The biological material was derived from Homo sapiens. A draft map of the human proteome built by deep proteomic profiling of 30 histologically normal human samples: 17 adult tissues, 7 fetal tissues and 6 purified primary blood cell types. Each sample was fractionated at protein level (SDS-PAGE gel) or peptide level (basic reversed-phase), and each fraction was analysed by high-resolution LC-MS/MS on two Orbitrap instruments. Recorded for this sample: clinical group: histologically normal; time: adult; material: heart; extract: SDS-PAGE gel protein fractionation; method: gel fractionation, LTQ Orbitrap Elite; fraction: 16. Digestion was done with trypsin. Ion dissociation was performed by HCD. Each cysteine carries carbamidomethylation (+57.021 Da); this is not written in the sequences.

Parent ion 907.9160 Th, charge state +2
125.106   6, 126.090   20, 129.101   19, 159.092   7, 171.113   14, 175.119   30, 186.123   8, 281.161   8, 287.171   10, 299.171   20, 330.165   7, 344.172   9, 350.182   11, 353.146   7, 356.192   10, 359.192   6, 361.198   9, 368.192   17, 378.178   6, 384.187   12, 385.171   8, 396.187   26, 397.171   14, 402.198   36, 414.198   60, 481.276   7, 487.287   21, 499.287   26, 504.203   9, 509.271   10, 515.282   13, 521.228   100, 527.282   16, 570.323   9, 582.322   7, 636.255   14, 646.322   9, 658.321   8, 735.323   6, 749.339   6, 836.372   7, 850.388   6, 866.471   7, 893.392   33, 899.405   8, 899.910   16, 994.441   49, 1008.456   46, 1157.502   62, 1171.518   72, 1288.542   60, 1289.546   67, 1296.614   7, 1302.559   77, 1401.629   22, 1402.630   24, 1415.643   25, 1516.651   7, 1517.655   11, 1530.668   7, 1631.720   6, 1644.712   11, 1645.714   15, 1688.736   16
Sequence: (ac)-KGADIMYTGTVDCWR
Reliability: confident
Mods: acetylation on the N-terminus | Formula: C78H119N21O25S2 | Calculated mass: 1813.8127 Da | Error: +2.6 ppm | Order not shown by the fragments: G2-A3
Peak annotations: W immonium at 159.092, b1+ at 171.113, y1+ at 175.119, b3-H2O+ at 281.161, b3+ at 299.171, y2-NH3+ at 344.172, int(TGTV) at 359.192, y2+ at 361.198, b4-H2O+ at 396.187, b4-NH3+ at 397.171, b4+ at 414.198, a5+ at 499.287, y3-NH3+ at 504.203, b5-H2O+ at 509.271, y3+ at 521.228, b5+ at 527.282, y4+ at 636.255, b6+ at 658.321, y5+ at 735.323, y6+ at 836.372, y7+ at 893.392, prec-NH3++ at 899.405, prec-NH3++ iso1 at 899.910, y8+ at 994.441, y9+ at 1157.502, y10+ at 1288.542, y10+ iso1 at 1289.546, y11+ at 1401.629, y11+ iso1 at 1402.630, y12+ at 1516.651, y12+ iso1 at 1517.655, y14+ at 1644.712, y14+ iso1 at 1645.714